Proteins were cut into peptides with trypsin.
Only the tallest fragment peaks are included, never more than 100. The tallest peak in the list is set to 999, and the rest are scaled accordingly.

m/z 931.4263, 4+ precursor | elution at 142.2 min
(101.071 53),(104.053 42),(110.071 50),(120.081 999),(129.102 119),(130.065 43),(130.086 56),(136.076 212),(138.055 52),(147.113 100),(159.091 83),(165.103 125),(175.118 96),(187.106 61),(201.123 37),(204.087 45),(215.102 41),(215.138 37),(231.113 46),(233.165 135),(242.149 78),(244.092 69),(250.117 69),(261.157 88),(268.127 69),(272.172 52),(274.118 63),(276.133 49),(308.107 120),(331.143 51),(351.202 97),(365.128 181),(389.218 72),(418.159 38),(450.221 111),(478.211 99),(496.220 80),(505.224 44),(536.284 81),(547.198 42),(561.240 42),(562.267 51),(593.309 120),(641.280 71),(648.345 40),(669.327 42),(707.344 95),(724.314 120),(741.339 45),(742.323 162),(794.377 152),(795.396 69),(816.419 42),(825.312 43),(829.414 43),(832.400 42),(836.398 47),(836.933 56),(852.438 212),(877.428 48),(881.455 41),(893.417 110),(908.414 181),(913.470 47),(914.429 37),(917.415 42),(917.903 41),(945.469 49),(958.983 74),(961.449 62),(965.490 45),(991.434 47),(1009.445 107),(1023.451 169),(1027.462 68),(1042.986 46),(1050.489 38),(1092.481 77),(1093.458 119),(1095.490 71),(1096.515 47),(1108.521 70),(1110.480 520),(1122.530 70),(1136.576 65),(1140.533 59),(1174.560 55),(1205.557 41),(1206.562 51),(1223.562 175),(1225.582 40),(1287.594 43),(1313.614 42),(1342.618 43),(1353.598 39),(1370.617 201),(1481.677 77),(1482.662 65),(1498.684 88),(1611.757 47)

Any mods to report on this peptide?
Yes: carbamidomethylation on C2.

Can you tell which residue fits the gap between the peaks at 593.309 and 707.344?
The gap is 114.035, which matches asparagine (N), residue mass 114.043.

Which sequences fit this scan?
FC[+57.0215]GIYTPSTLFTSDNEMFIQFISDNSNGGQGFK
Estimated probability: 99%

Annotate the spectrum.
imm(F) 120.08 | y11 1110.48 | imm(Y) 136.08 | y13 1370.62 | b3 365.13 | y9 908.41 | y12 1223.56 | y10 1023.45 | b6 742.32 | y8 794.38 | internal LF-CO 233.17 | b2 308.11 | y6 593.31 | b6-H2O 724.31 | y1-H2O 129.10 | y11-NH3 1093.46 | b9-H2O 1009.45 | y1 147.11 | b4 478.21 | y3 351.20 | y7 707.34 | y14 1498.68 | internal LF 261.16 | y5 536.28 | internal IQ 242.15 | y11-H2O 1092.48 | y14-NH3 1481.68 | internal FIQ 389.22 | b5 641.28 | b10-H2O 1122.53 | internal NE 244.09 | b9 1027.46 | y27-NH3 2+ 1482.66 | b10 1140.53 | y1-NH3 130.09 | imm(Q) 101.07 | y12-H2O iso1 1206.56 | internal C[+57.0215]GI 331.14 | internal QF 276.13 | y15 1611.76 | y14-NH3 2+ 741.34 | b11 1287.59 | imm(M) 104.05 | y12-H2O 1205.56 | y13-NH3 1353.60 | internal TSDN 418.16 | internal IS 201.12 | internal TL 215.14

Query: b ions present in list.
b2, b3, b4, b5, b6, b9, b10 and b11.

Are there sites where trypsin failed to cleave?
No, none.

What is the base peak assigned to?
The peak at m/z 120.081 is imm(F): the immonium ion of phenylalanine.